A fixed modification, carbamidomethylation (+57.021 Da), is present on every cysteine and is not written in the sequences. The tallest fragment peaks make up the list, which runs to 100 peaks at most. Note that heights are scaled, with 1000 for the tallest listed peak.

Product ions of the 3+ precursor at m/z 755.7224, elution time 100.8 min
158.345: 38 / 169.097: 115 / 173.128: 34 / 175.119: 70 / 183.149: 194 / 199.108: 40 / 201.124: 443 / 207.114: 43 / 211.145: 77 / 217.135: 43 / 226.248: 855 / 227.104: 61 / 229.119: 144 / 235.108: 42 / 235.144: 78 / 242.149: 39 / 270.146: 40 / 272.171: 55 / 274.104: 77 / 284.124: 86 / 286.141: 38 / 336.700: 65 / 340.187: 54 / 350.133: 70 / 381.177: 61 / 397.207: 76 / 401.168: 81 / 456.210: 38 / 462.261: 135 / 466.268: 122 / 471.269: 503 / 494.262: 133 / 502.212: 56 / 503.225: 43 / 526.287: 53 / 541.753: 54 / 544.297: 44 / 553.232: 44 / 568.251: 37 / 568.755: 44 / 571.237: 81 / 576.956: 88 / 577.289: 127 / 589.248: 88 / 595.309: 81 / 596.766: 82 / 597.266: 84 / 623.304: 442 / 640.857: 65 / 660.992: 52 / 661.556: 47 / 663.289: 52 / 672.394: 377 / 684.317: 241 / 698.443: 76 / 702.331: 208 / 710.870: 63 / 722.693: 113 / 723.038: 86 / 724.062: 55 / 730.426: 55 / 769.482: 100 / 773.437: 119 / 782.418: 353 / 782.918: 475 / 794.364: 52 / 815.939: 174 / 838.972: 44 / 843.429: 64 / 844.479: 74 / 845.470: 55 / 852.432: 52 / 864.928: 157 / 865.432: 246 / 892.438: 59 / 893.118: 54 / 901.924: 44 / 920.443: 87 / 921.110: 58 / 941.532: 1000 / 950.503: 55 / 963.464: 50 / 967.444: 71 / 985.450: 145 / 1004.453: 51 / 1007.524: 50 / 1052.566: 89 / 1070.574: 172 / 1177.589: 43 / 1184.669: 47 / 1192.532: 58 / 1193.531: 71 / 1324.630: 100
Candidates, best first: {"DIGDTSLPEGPIEPATPLSEVK": "very strong, 99%"}
Modifications: none; Explained intensity: 59%; Bond coverage: 13 of 21; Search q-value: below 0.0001; Source protein: Glycylpeptide N-tetradecanoyltransferase 1 (NMT1, Q9LTR9); Residues: 61-82; Protein's organism: Arabidopsis thaliana; Neutral mass: 2264.145 Da; Stretches of unproven order: D1-I2, P8-G10, P11-I12, P17-L18, S19-K22
Ion assignments: 169.097: internal PA, 183.149: internal LP-CO, 199.108: internal TP, 201.124: a2+, 211.145: internal LP, 227.104: internal PE, 229.119: b2+, 270.146: internal PAT, 274.104: internal GDT, 284.124: internal PEG, 286.141: b3+, 336.700: y6++, 340.187: internal LPE, 381.177: internal PEGP, 397.207: internal LPEG, 401.168: b4+, 462.261: y4+, 471.269: y9++, 494.262: internal PEGPI, 502.212: b5+, 526.287: internal PLSEV, 571.237: b6-H2O+, 589.248: b6+, 623.304: internal PEGPIE, 640.857: y12++, 672.394: y6+, 684.317: b7-H2O+, 702.331: b7+, 773.437: y7+, 782.418: y15++, 782.918: y15++ isotope, 844.479: y8+, 941.532: y9+, 967.444: b10-H2O+, 985.450: b10+, 1052.566: y10-H2O+, 1070.574: y10+, 1324.630: b13+

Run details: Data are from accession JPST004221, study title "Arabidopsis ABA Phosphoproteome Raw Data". Taxon: Arabidopsis thaliana. Experimental condition: strain: Col-0; genotype: wild type; material: root; treatment: abscisic acid (ABA); dose: 50 µM; time: 0 min; extract: phosphopeptide enrichment (HAMMOC). Proteins were digested with trypsin. Run on Q Exactive, fragmented with HCD.